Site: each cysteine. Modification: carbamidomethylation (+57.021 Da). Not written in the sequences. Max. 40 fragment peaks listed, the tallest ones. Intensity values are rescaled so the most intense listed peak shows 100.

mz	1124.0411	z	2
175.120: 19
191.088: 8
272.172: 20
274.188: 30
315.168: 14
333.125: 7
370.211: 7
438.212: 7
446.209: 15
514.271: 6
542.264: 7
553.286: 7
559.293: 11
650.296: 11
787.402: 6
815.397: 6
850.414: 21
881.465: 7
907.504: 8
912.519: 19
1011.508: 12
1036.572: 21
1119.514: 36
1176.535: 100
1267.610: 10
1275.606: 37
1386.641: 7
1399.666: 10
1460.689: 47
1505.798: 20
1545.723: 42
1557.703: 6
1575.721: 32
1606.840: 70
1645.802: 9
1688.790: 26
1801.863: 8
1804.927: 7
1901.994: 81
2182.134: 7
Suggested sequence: LSNMLLDGQVGPGDTVTCDVR
Estimated confidence: 0.99
Calculated monoisotopic mass: 2246.0671 Da
Matched intensity: 52%
Backbone bonds with an ion: 12 of 20
Protein: ATP-dependent Clp protease ATP-binding subunit ClpC (clpC1, A0ABY3YVF4)
Position in protein: 790-810
Assigned peaks:
175.120: 19 y1+
191.088: 8 unknown
272.172: 20 unknown
274.188: 30 y2+
315.168: 14 b3+
333.125: 7 SNM internal
370.211: 7 unknown
438.212: 7 unknown
446.209: 15 b4+
514.271: 6 unknown
542.264: 7 b5-NH3+
553.286: 7 unknown
559.293: 11 b5+
650.296: 11 y5+
787.402: 6 b7+
815.397: 6 unknown
850.414: 21 y7+
881.465: 7 unknown
907.504: 8 unknown
912.519: 19 unknown
1011.508: 12 unknown
1036.572: 21 unknown
1119.514: 36 y10+
1176.535: 100 y11+
1267.610: 10 unknown
1275.606: 37 y12+
1386.641: 7 y13-NH3+
1399.666: 10 unknown
1460.689: 47 y14+
1505.798: 20 unknown
1545.723: 42 unknown
1557.703: 6 y15-H2O+
1575.721: 32 y15+
1606.840: 70 unknown
1645.802: 9 unknown
1688.790: 26 y16+
1801.863: 8 unknown
1804.927: 7 unknown
1901.994: 81 unknown
2182.134: 7 unknown

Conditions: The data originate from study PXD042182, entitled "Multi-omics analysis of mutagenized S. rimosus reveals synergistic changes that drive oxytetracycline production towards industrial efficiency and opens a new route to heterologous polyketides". The sample is from Streptomyces rimosus subsp. rimosus. Sample conditions: material: cells. Digestion enzyme: trypsin. Mass spectrometer used: Q Exactive HF. The software merged each recognised isotope cluster into one peak at charge 1.